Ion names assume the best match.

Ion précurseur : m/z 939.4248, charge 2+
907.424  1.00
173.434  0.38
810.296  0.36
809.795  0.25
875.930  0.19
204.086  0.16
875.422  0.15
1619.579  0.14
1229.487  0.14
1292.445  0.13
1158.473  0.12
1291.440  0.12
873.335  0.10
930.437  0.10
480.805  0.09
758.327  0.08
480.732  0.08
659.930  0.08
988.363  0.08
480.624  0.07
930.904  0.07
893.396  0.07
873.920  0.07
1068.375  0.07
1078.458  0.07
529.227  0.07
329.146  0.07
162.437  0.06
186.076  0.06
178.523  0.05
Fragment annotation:
758.33	y6
873.34	y7
988.36	y8
1158.47	y10
1229.49	y11
810.30	y14-17^2
907.42	p-64^2
930.44	p-18^2
930.90	p-17^2
Sequences that fit: {"KLLM[+15.9949]M[+15.9949]AGIDDC[+58.0055]YTSAR": 0.90}
Neutral mass: 1876.835 Da

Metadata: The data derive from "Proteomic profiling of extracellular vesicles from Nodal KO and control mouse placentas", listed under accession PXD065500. Sample: Mus musculus. EVs from digested placenta isolated by size exclusion chromatography; proteins stacked in SDS-PAGE gel band, reduced, alkylated, trypsin digested; nanoLC EASY-Spray C18, 3 h gradient, Orbitrap Fusion, HCD. Recorded for this sample: material: placental extracellular vesicles; time: embryonic day 10.5; extract: size exclusion chromatography EVs, gel band. Peptides were generated by digestion with trypsin. The mass spectrometer used for acquisition was Orbitrap Fusion.